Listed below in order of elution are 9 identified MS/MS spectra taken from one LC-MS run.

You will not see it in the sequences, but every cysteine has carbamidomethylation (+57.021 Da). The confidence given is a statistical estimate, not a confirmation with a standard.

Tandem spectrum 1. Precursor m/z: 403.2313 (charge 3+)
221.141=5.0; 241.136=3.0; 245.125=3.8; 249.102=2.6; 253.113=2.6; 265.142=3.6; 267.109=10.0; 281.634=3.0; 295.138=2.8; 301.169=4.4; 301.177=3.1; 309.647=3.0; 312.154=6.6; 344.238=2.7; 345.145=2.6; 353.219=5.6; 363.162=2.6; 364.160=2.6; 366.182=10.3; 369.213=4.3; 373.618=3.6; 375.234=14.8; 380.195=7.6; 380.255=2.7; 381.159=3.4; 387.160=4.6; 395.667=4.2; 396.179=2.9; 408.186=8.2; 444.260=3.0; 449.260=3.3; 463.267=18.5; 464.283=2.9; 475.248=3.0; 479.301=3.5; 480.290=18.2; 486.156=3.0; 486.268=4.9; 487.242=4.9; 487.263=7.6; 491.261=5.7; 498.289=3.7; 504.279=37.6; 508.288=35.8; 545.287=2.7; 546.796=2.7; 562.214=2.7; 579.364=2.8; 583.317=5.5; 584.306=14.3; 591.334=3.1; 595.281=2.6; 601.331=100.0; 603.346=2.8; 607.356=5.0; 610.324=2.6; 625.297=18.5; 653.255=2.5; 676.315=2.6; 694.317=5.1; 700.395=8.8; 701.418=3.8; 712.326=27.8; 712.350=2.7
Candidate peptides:
1) KLEHVPELSR, good
Modified residues: none | Matched intensity: 56%
Assigned peaks:
375.234	y3
504.279	y4
601.331	y5
301.169	y5(2+)
700.395	y6
508.288	b4
607.356	b5
245.125	y2-17
486.268	y4-18
583.317	y5-18
584.306	y5-17
353.219	b3-18
491.261	b4-17
480.290	a4
579.364	a5
267.109	int. EH
380.195	int. LEH

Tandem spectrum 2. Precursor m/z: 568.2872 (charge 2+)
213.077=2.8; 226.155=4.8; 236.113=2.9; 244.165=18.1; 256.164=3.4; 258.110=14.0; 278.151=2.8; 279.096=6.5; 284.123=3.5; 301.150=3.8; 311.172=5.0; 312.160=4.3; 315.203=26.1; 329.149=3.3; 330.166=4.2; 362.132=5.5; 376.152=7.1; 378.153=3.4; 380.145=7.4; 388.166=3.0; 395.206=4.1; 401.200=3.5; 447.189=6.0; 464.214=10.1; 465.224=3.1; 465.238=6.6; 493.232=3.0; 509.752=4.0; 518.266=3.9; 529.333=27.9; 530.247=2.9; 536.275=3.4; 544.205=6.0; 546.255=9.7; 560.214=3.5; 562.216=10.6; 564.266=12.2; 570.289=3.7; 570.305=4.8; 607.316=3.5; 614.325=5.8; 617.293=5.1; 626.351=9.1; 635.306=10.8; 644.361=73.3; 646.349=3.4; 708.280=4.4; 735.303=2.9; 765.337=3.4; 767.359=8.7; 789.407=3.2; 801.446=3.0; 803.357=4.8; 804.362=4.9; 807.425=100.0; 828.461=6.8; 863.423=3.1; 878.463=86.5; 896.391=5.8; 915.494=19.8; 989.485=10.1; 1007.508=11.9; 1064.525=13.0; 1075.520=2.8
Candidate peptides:
1) AGEAYDTLAPK, firm
Modified residues: none | Matched intensity: 69% | From protein: Lea-1B' (D4NWG0) | Residues: 153-163
Assigned peaks:
244.165	y2
315.203	y3
529.333	y5
644.361	y6
807.425	y7
878.463	y8
1007.508	y9
1064.525	y10
258.110	b3
329.149	b4
708.280	b7
226.155	y2-18
256.164	y5-18(2+)
626.351	y6-18
789.407	y7-18
395.206	y7-18(2+)
989.485	y9-18
803.357	b8-18
301.150	a4
279.096	int. YD
330.166	int. DTL
362.132	int. YDT-18
380.145	int. YDT
401.200	int. DTLA
493.232	int. YDTL
804.362	b8-18 iso1

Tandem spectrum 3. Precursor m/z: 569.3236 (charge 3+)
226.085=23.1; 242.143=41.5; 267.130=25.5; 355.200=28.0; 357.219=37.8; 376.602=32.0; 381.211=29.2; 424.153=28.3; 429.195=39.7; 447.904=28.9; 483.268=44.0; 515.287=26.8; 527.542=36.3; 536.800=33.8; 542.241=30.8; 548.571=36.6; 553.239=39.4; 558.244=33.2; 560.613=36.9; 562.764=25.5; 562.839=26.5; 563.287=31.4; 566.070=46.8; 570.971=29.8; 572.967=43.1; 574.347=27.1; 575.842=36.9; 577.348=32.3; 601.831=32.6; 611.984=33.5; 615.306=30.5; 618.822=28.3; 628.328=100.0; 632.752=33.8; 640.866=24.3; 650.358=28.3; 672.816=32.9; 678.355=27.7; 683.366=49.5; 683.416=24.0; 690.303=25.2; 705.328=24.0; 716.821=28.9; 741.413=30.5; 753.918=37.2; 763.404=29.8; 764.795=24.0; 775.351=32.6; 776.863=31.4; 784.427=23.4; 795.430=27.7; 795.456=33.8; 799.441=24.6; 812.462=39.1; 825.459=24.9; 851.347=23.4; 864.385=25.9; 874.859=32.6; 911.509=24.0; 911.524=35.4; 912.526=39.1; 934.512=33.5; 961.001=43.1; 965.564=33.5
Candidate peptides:
1) AKVEEAIAVLQAHQAK, good
Modified residues: none | Matched intensity: 20%
Assigned peaks:
483.268	y4
795.456	y7
965.564	y9
753.918	y14(2+)
628.328	b6
741.413	b7
812.462	b8
911.524	b9
795.430	b8-17
912.526	b9 iso1

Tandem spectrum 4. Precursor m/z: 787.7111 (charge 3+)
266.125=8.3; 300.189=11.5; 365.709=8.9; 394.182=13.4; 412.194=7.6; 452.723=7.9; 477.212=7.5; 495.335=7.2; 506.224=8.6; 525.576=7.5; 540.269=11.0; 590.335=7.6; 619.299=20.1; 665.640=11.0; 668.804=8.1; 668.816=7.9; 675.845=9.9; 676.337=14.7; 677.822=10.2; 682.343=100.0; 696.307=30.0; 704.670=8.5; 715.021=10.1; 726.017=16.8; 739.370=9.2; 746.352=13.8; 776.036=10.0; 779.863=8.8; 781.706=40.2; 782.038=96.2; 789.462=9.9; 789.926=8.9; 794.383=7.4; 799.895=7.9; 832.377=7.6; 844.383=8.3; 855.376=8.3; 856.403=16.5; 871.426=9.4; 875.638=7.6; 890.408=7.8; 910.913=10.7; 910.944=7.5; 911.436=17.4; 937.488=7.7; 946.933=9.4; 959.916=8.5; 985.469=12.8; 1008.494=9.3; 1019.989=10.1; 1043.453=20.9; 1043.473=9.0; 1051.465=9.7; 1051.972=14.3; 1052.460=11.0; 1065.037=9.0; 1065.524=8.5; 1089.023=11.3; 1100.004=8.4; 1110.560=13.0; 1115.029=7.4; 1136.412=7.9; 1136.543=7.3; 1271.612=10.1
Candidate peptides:
1) QGHAFGHFELTQHTYTMDLK, good
Modified residues: none | Matched intensity: 33%
Assigned peaks:
871.426	y7
1008.494	y8
1136.543	y9
619.299	y10(2+)
675.845	y11(2+)
910.944	y15(2+)
1019.989	y17(2+)
726.017	y18(3+)
394.182	b4
506.224	b9(2+)
1051.465	b18(2+)
668.804	b12-17(2+)
781.706	precursor-18(3+)
782.038	precursor-17(3+)
266.125	int. GHA
1051.972	b18(2+) iso1

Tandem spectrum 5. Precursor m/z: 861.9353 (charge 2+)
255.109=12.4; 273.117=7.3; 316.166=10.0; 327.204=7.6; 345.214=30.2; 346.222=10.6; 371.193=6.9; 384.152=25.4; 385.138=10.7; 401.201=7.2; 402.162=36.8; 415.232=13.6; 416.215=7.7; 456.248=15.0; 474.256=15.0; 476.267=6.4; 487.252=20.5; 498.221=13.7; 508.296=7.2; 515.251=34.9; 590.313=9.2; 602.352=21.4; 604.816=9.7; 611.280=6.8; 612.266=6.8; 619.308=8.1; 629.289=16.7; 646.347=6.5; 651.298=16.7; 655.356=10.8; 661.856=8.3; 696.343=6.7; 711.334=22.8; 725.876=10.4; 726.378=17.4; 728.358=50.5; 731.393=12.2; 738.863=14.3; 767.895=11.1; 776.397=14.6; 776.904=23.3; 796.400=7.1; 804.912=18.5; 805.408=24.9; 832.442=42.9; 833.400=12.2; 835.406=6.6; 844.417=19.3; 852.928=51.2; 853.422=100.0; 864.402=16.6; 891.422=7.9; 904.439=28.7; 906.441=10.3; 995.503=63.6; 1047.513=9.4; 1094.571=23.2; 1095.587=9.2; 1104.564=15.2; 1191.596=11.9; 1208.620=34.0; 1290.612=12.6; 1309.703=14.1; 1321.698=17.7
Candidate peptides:
1) FVSVGESIANENSEIK, good
Modified residues: none | Matched intensity: 25%
Assigned peaks:
476.267	y4
590.313	y5
833.400	y7
904.439	y8
1104.564	y10
1290.612	y12
738.863	y14(2+)
619.308	b6
316.166	b3-18
415.232	b4-18
852.928	precursor-18(2+)
853.422	precursor-17(2+)
401.201	int. ESIA

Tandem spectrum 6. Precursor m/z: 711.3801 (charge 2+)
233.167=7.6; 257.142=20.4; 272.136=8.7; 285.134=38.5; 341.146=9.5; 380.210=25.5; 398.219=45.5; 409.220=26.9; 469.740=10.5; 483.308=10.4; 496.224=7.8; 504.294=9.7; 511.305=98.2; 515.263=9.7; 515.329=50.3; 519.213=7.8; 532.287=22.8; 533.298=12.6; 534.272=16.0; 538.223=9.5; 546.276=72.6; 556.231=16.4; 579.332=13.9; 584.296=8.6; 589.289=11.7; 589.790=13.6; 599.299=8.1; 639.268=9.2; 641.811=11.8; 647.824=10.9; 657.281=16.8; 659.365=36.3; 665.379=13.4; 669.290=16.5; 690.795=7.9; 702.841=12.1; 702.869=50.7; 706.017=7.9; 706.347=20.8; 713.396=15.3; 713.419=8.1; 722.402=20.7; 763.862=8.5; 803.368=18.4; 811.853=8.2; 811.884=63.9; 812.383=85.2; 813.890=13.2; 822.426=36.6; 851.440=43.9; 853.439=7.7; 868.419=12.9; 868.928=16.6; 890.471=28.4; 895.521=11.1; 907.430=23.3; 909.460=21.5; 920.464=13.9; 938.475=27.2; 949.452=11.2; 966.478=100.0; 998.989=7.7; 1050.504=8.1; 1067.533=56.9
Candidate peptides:
1) RDFIPYDQLVR, good
Modified residues: none | Matched intensity: 14%
Assigned peaks:
515.329	y4
890.471	y7
272.136	b2
532.287	b4
907.430	b7
515.263	b4-17
504.294	a4
702.869	precursor-17(2+)

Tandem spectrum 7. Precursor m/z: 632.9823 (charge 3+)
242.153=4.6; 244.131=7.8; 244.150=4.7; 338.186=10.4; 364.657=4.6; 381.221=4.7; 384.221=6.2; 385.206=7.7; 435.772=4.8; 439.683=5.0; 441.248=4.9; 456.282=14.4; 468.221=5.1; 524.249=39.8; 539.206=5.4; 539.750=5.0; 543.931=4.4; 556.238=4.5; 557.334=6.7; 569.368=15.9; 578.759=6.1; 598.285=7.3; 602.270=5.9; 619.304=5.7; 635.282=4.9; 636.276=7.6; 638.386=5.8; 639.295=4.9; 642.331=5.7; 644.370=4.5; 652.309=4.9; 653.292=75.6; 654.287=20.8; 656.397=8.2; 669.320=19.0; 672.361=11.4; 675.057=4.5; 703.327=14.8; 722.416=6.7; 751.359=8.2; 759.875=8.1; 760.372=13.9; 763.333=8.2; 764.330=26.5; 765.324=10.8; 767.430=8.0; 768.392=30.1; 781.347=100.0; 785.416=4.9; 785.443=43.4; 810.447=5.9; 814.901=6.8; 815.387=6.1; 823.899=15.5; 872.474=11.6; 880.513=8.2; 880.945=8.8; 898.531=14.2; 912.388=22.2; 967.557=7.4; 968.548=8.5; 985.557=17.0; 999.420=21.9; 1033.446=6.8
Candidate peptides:
1) VKDILSELSMQEGEYR, firm
Modified residues: none | Matched intensity: 59%
Assigned peaks:
338.186	y2
524.249	y4
653.292	y5
781.347	y6
912.388	y7
999.420	y8
456.282	b4
569.368	b5
656.397	b6
785.443	b7
898.531	b8
985.557	b9
635.282	y5-18
763.333	y6-18
764.330	y6-17
638.386	b6-18
767.430	b7-18
384.221	b7-18(2+)
880.513	b8-18
441.248	b8-17(2+)
967.557	b9-18
968.548	b9-17
244.131	int. KD

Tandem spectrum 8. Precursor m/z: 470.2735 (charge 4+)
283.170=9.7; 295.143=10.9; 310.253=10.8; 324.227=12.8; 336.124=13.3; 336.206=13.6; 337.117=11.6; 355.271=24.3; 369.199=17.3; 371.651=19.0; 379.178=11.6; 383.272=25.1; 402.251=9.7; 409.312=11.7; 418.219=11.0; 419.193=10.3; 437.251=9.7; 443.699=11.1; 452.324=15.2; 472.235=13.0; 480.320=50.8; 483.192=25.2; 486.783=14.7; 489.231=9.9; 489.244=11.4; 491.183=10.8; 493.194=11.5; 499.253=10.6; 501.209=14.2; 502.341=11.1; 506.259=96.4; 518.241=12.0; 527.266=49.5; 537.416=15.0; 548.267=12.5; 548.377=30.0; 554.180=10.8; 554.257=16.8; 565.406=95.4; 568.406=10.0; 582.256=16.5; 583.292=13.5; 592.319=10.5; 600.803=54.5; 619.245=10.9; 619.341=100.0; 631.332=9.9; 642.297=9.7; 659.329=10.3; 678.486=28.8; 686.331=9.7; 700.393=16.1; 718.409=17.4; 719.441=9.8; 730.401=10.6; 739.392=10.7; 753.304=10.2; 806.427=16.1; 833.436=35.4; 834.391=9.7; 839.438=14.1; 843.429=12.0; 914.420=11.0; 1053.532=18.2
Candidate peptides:
1) LKIPLIFGYDVIHGHR, firm
Modified residues: none | Matched intensity: 49%
Assigned peaks:
369.199	y3
506.259	y4
619.341	y5
718.409	y6
833.436	y7
1053.532	y9
527.266	y9(2+)
600.803	y10(2+)
355.271	b3
452.324	b4
565.406	b5
678.486	b6
489.231	y4-17
548.377	b5-17
537.416	a5
324.227	int. IPL

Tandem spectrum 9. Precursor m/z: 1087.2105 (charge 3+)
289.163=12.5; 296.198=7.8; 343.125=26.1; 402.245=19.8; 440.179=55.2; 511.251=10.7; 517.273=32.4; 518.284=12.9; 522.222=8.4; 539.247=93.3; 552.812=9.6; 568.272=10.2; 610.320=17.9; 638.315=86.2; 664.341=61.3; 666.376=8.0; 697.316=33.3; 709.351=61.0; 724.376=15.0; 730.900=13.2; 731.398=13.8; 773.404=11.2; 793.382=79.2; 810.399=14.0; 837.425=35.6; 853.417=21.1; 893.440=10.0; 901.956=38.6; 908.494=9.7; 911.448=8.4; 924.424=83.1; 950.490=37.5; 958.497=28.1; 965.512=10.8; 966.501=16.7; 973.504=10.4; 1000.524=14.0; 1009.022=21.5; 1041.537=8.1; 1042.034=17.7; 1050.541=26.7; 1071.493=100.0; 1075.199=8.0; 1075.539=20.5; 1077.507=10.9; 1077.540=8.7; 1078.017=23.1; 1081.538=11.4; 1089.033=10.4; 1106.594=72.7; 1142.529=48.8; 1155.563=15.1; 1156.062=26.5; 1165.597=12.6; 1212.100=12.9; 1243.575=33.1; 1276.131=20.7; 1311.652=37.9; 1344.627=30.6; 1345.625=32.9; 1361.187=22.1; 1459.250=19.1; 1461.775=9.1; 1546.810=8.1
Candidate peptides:
1) [Acetyl]-ANDPVVAQLRPDQVQEITTAFMEFDINR, firm
Modified residues: acetylation on the N-terminus | Matched intensity: 81%
Assigned peaks:
289.163	y2
402.245	y3
517.273	y4
664.341	y5
793.382	y6
924.424	y7
1071.493	y8
1142.529	y9
1243.575	y10
1344.627	y11
1077.507	y18(2+)
1155.563	y19(2+)
1212.100	y20(2+)
1276.131	y21(2+)
1311.652	y22(2+)
1361.187	y23(2+)
1459.250	y25(2+)
343.125	b3
440.179	b4
539.247	b5
638.315	b6
709.351	b7
950.490	b9
1106.594	b10
773.404	b14(2+)
901.956	b16(2+)
958.497	b17(2+)
1009.022	b18(2+)
522.222	b5-17
893.440	b16-17(2+)
1050.541	b19-18(2+)
511.251	a5
610.320	a6
1081.538	precursor-17(3+)
296.198	int. PVV
568.272	int. PDQVQ
697.316	int. PDQVQE
1078.017	y18(2+) iso1
1156.062	y19(2+) iso1
1345.625	y11 iso1

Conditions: The sample material stems from Adineta vaga. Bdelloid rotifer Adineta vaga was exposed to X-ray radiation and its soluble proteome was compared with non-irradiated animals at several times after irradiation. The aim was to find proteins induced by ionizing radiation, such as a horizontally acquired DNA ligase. Recorded for this sample: material: whole animal soluble protein extract. Digested with trypsin. These spectra were measured on timsTOF Pro.